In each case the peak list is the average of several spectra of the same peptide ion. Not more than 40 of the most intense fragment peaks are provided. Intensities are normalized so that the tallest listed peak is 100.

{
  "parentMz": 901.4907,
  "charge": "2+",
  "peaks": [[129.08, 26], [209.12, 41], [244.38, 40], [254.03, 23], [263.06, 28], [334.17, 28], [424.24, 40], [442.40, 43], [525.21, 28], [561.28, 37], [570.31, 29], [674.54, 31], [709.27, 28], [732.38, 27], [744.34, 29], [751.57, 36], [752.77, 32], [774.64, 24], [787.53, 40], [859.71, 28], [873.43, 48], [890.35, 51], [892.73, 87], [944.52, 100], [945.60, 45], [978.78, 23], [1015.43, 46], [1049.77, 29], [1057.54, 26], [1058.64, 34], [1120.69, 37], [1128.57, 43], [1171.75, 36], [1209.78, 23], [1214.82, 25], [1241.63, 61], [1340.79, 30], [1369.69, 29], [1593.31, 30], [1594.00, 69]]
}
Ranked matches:
* HAGPVVLIAPDMQNALR (90%)
Modified residues: none | Monoisotopic mass: 1800.9669 Da | From protein: Transcription-repair-coupling factor (mfd, P30958) | Residues: 38-54 | Protein's organism: Escherichia coli | Stretches of unproven order: H1-A2, G3-V5, P10-D11, M12-R17
Fragment ions: {"944.52": "y8", "892.73": "parent-H2O++", "1594.00": "y15", "1241.63": "y11", "1015.43": "y9", "945.60": "y8 iso1", "1128.57": "y10", "209.12": "b2", "787.53": "b8", "561.28": "b6", "674.54": "b7", "1340.79": "y12", "732.38": "y6"}

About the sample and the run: Sample organism: Escherichia coli. Fragmentation: HCD. Expect fragment mass errors of up to 0.5 m/z.